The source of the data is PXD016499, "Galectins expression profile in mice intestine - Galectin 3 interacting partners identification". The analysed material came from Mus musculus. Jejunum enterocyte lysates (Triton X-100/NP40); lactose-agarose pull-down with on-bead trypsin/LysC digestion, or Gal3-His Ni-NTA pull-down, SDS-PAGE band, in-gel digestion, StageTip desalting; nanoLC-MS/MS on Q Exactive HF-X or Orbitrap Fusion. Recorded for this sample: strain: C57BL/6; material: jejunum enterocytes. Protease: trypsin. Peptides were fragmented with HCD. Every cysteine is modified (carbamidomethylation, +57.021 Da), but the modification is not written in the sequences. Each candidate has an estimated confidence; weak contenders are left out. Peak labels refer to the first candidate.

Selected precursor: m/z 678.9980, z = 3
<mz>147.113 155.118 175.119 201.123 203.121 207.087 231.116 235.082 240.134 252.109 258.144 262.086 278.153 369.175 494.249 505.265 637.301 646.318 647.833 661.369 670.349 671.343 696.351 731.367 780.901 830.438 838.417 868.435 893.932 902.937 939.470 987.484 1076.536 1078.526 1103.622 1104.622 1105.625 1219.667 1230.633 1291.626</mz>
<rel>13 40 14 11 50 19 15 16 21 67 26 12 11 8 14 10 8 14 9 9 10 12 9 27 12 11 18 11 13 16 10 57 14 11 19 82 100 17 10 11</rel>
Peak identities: y1 at 147.113; y5 at 505.265; y8 at 868.435; y9 at 939.470; y10 at 1076.536; y12 at 1291.626; y12++ at 646.318; y15++ at 780.901; y16++ at 838.417; y17++ at 902.937; b2 at 231.116; y2-H2O at 258.144; y17-H2O++ at 893.932; a2 at 203.121
Proposed sequence: VMEN[+0.9840]GLVSQHAYTVTGAEK (prob. 98%)
PTMs: deamidation on N4
Molecular formula: C87H139N23O31S
Calculated monoisotopic mass: 2033.9728 Da
Precursor mass error: -0.3 ppm
Intensity explained: 27%
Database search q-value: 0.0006
Source protein: Calpain-13 (Capn13, Q3UW68)
Location: 238-256
Taxon: Mus musculus
Measured neutral mass: 2033.972 Da
Residues whose order the peaks leave open: V1-M2, G5-V7, S8-Q9, Y12-V14, T15-E18